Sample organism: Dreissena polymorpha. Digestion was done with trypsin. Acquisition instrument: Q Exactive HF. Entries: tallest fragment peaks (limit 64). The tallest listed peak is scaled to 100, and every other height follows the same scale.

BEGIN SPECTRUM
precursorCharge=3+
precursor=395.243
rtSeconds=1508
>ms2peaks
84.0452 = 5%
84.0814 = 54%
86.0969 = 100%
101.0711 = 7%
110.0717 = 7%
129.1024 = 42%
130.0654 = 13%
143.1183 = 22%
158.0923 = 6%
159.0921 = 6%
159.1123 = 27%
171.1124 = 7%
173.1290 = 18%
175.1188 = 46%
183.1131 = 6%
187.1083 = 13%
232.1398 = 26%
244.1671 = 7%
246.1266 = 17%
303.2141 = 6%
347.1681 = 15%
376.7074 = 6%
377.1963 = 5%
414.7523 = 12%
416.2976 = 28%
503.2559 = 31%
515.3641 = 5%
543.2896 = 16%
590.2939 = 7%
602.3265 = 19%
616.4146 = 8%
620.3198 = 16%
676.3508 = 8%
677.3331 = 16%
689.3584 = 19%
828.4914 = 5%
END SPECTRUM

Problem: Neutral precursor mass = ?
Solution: 1182.707 Da; that is (m/z − 1.00728) times 3.

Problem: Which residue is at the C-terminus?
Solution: That is arginine (R).

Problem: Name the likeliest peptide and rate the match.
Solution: KLNPDTVIKR
Confidence: firm, 99%

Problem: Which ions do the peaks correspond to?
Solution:
m/z 84.0814: imm(K-NH3)
m/z 86.0969: imm(L/I)
m/z 158.0923: y1-NH3
m/z 175.1188: y1
m/z 303.2141: y2
m/z 414.7523: y7^2
m/z 416.2976: y3
m/z 515.3641: y4
m/z 616.4146: y5
m/z 828.4914: y7

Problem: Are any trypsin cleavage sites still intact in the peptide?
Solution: Cleavage was missed after K1 and K9, for a total of 2.

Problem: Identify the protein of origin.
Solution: Peptidase C14 caspase domain-containing protein (DPMN_178169, A0A9D4IIF4), residues 72 to 81.